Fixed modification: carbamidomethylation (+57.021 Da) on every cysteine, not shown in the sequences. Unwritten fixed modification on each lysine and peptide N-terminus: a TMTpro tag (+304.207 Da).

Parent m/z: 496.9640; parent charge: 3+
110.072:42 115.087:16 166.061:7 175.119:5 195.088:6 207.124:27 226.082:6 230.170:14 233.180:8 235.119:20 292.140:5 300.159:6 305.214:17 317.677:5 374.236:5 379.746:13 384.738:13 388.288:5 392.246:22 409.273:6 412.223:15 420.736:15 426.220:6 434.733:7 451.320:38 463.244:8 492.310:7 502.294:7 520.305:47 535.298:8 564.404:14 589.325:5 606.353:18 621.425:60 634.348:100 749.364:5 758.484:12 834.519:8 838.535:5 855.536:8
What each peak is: 110.072 [imm. H], 195.088 [internal-HG], 207.124 [internal-PH-CO], 235.119 [internal-PH], 292.140 [internal-PHG], 305.214 [tag ion], 379.746 [y4²⁺], 392.246 [b1], 426.220 [b5-NH3²⁺], 434.733 [b5²⁺], 451.320 [y1], 463.244 [b6²⁺], 492.310 [a2], 502.294 [b2-H2O], 520.305 [b2], 564.404 [y2], 606.353 [a3], 621.425 [y3], 634.348 [b3], 758.484 [y4], 855.536 [y5]
Top candidate: SQNPHGLK
How sure: near certain
Molecular formula: C53[13C]14H111N15[15N]4O18
Monoisotopic mass: 1487.8706 Da
Precursor error: -0.3 ppm
Share of listed intensity explained: 76%
Backbone bonds with an ion: 7 of 7
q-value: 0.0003
From protein: Cullin-1 (CUL1, Q13616)
Protein positions: 6-13
Protein's organism: Homo sapiens
Neutral mass: 1487.870 Da

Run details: The biological source of the sample is Homo sapiens. Recorded for this sample: strain: PC3; fraction: 12. The protease used was trypsin. Peptides were fragmented with HCD and the spectra were recorded on Q Exactive.